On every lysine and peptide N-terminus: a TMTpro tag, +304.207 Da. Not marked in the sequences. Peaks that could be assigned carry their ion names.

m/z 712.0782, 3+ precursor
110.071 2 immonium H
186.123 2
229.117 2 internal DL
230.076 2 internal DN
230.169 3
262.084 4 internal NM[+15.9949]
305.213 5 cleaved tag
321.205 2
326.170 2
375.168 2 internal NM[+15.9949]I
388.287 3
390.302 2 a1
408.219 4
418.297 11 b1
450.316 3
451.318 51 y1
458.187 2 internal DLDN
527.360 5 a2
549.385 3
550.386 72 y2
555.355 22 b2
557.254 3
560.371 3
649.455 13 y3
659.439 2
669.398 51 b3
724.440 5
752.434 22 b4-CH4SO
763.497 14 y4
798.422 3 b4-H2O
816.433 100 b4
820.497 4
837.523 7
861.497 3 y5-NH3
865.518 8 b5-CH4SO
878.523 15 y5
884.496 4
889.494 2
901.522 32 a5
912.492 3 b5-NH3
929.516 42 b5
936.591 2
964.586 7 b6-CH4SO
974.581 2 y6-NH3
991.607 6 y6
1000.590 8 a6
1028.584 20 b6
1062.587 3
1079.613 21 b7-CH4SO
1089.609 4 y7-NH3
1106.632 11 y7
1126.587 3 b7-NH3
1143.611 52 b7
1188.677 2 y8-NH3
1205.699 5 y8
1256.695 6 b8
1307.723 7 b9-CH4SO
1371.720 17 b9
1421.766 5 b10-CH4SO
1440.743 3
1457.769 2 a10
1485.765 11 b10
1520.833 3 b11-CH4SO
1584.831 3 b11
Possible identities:
#1 LHNM[+15.9949]IVDLDNVVK (prob. 99%)
Molecular formula: C82[13C]14H162N20[15N]4O27S | Monoisotopic mass: 2133.2113 Da | Cleavages seen: 12 of 12 | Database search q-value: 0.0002 | Source protein: MICOS complex subunit Mic60 (Immt, Q8CAQ8) | Precursor neutral mass: 2133.213 Da | Residues the ladder does not order: none

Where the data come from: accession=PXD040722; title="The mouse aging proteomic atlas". The sample was obtained from Mus musculus. Sample conditions: strain: C57BL/6J; genotype: wild type; mixed in run: ages 6, 15, 24 and 30 months. Digestion protease: trypsin. Instrument | Orbitrap Fusion Lumos.